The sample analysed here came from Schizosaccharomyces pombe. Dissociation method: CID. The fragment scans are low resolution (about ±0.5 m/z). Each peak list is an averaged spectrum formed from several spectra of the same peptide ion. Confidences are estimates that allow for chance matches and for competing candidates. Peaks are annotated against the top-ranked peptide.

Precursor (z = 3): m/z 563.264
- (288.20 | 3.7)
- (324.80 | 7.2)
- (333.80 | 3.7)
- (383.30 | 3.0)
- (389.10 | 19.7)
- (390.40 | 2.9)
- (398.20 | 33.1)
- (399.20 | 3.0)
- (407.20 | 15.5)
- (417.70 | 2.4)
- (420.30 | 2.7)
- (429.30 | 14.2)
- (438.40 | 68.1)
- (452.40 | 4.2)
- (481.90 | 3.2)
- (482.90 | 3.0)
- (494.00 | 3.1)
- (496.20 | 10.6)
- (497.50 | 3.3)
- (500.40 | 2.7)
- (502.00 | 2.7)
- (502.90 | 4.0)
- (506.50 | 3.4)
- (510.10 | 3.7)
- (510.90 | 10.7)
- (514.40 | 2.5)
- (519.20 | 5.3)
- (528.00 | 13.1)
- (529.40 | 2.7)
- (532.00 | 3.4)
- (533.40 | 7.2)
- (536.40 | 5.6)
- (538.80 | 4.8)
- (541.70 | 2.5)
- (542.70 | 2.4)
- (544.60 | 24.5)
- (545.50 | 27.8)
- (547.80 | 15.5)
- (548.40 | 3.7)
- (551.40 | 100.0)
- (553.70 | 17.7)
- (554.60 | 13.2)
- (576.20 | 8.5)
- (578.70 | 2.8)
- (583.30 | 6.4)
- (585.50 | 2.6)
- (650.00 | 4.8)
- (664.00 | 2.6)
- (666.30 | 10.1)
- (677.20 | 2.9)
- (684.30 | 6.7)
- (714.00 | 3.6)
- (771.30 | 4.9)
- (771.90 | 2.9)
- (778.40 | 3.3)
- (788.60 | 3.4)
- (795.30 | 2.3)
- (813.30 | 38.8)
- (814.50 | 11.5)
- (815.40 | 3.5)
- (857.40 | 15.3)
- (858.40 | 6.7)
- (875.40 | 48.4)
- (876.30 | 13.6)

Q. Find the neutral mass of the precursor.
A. 1686.770 Da, obtained as 3 × (m/z − 1.00728).

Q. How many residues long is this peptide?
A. 16 residues in total.

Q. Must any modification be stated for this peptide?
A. No.

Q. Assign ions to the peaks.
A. y4 at 519.20, y5 at 576.20, y6 at 677.20, y7 at 778.40, y8 at 875.40, y8++ at 438.40, y10++ at 553.70, b5 at 496.20, b6 at 583.30, b7 at 684.30, b8 at 813.30, b8++ at 407.20, b15++ at 771.30, y8-H2O at 857.40, y8-H2O++ at 429.30, b7-H2O at 666.30, b8-H2O++ at 398.20, b11-H2O++ at 547.80, y8-H2O isotope at 858.40, y8 isotope at 876.30

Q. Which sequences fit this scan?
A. HSTGISTEPTTGEENK
Confidence: near certain, 99%
Lower-ranked matches: nothing close

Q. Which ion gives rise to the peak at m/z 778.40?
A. For m/z 778.40, the assignment is y7: the last 7 residues (TTGEENK), charge 1+.